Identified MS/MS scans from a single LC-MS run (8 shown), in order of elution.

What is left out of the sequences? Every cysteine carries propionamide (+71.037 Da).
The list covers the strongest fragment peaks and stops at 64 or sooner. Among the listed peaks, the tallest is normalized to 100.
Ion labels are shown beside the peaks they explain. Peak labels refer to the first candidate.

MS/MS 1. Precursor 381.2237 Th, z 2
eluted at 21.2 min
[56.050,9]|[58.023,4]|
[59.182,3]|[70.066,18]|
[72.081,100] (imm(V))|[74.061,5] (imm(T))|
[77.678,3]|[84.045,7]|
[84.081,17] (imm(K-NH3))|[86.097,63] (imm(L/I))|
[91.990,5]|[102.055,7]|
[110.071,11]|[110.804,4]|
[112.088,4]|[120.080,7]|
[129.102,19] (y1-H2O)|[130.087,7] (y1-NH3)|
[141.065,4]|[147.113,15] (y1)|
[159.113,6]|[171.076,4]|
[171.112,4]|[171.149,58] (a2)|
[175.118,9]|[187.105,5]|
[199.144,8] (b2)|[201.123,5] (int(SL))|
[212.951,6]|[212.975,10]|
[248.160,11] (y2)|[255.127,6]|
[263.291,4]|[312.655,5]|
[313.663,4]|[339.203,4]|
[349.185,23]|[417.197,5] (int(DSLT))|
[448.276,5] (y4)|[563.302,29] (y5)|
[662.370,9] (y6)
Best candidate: VVDSLTK (98%)
Precursor mass error: -0.3 ppm
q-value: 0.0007
Protein: 5'-nucleotidase domain-containing protein 1 (NT5DC1, Q2TBU5)
Residues whose order the peaks leave open: S4-L5

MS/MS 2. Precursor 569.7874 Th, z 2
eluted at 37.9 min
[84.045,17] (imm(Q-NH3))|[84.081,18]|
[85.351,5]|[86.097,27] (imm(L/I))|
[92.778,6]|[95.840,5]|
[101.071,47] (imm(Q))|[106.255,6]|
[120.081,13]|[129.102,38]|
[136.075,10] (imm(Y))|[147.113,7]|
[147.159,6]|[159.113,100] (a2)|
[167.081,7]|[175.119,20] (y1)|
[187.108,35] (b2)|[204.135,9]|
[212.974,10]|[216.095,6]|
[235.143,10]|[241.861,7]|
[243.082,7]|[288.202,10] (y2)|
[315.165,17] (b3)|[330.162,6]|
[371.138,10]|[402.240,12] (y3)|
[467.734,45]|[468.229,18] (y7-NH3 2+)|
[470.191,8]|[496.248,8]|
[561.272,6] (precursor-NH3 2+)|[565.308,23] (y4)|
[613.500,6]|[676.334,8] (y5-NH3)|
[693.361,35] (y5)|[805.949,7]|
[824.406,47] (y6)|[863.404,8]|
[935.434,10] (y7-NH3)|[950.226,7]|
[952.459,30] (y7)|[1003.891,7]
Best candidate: SVQMQYNLR (99%)
Precursor mass error: +0.1 ppm
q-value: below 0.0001
Protein: Aspartate--tRNA ligase, mitochondrial (DARS2, A6QPU5)
Residues whose order the peaks leave open: S1-V2

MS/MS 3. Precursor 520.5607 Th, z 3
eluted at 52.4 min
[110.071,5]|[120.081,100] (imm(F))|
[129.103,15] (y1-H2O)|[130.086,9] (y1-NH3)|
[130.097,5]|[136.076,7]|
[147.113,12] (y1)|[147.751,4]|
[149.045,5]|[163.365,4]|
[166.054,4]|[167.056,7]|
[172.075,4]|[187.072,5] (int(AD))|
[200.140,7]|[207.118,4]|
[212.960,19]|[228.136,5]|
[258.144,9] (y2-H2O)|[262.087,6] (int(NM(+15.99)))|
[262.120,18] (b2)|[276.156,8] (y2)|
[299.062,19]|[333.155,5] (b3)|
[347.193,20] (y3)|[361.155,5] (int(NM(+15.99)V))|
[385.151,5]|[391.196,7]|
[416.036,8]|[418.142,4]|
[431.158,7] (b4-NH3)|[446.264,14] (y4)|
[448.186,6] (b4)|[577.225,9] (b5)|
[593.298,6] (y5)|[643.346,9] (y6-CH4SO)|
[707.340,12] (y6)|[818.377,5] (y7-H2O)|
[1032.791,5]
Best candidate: FNADEFENM(+15.99)VAEK (99%)
Precursor mass error: -0.5 ppm
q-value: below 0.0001
Protein: Large ribosomal subunit protein uL16 (RPL10, Q9XSI3)
Residues whose order the peaks leave open: F1-N2, F6-E7

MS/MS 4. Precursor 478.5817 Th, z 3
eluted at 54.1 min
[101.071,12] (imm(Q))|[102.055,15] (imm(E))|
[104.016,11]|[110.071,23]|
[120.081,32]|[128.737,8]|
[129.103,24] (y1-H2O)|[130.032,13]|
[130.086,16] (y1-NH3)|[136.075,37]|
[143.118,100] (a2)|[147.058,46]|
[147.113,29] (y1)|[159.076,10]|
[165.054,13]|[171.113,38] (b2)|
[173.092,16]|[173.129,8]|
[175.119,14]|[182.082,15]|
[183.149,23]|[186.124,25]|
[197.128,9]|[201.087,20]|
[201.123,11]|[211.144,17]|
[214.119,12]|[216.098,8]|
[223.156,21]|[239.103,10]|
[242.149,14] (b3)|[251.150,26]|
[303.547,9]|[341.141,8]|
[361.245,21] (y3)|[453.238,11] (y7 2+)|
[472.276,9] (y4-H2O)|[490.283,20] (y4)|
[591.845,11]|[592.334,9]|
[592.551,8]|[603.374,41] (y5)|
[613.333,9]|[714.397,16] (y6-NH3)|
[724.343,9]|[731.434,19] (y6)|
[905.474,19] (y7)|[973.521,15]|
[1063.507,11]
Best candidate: GLAESACQLETLK (99%)
Precursor mass error: +0.1 ppm
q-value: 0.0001
Protein: Ribonuclease inhibitor (RNH1, A0AAA9SSX1)
Residues whose order the peaks leave open: G1-L2, E4-A6, T11-L12

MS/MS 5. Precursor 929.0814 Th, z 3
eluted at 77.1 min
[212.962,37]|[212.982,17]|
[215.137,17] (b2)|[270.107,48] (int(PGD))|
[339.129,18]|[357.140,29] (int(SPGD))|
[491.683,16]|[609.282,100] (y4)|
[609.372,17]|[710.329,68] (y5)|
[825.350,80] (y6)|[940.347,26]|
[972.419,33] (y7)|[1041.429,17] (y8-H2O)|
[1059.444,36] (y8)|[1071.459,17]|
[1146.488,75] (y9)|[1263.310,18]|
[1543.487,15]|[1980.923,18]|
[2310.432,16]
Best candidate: ITFQESETLSPGDSFSSFDTPYCR (90%)
Precursor mass error: -0.0 ppm
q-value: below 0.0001
Protein: Omega-amidase NIT2 (NIT2, A0A3Q1N1V2)
Residues whose order the peaks leave open: I1-T2, F3-F15, P21-R24

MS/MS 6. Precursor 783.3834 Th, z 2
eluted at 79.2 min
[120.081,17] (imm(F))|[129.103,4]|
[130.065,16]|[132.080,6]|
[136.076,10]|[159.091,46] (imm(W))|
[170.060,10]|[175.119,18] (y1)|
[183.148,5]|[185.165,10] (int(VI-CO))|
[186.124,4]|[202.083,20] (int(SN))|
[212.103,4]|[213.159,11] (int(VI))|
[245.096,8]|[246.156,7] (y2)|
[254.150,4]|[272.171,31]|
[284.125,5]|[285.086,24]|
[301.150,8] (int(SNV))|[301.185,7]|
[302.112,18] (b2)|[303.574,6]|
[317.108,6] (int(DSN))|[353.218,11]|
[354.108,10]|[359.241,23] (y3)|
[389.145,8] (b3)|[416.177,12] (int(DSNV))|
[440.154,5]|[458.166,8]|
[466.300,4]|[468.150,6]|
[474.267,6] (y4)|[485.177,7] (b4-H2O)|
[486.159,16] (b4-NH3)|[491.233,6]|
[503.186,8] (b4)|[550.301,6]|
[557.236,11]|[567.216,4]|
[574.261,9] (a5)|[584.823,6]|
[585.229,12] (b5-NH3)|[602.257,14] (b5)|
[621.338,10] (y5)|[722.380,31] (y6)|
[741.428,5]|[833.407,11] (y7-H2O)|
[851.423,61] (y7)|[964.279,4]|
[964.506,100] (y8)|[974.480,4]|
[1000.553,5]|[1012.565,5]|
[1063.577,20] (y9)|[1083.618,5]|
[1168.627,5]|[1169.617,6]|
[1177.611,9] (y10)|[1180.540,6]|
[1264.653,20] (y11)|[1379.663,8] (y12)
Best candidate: WDSNVIETFDIAR (99%)
Precursor mass error: +0.0 ppm
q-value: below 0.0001
Protein: START domain-containing protein 10 (STARD10, A0AAA9T713)
Residues whose order the peaks leave open: none

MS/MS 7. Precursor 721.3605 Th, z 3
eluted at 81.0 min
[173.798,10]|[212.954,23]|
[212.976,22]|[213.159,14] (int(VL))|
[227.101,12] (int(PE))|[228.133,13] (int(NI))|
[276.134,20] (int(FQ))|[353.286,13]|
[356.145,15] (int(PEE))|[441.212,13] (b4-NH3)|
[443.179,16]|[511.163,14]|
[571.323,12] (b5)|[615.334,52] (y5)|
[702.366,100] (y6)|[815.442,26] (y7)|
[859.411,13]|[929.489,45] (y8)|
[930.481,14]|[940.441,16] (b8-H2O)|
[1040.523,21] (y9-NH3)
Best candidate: QMVVLEEEFQNISPEELK (90%)
Precursor mass error: -0.7 ppm
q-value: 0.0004
Protein: Glia maturation factor gamma (GMFG, Q56JZ9)
Residues whose order the peaks leave open: Q1-L5, E6-Q10, P14-K18

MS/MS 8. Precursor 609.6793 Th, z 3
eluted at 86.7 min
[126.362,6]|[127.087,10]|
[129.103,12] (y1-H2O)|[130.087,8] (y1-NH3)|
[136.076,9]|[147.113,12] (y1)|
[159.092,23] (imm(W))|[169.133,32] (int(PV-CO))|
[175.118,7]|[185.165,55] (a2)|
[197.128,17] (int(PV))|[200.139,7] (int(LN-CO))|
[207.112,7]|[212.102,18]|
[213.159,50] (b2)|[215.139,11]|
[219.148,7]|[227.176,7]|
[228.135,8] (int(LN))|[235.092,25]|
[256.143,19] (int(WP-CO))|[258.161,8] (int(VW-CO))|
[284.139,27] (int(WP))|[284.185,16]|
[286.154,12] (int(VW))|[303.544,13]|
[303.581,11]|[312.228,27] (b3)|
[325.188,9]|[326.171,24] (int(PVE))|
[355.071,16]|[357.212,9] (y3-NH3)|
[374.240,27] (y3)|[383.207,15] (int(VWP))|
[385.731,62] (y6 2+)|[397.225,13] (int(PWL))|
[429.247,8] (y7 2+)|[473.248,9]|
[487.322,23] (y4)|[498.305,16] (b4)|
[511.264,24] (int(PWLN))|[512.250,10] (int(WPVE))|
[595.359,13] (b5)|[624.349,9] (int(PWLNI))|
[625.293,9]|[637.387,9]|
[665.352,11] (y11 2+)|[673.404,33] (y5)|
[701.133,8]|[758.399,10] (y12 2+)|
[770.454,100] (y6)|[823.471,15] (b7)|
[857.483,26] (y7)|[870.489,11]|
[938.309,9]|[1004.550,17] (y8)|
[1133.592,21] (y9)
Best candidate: VLVWPVEFSPWLNIK (99%)
Precursor mass error: +1.6 ppm
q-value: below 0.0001
Protein: UDP-glucuronosyltransferase (LOC100140261, A0AAA9RS26)
Residues whose order the peaks leave open: V1-L2, N13-I14

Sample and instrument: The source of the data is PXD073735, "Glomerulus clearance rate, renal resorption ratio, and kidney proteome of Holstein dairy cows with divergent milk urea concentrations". Material from Bos taurus was analysed. Experimental condition: strain: German Holstein; material: kidney cortex and medulla; medium: total mixed ration, 15% crude protein. enzyme=trypsin. Tandem mass spectra were obtained on Q Exactive HF.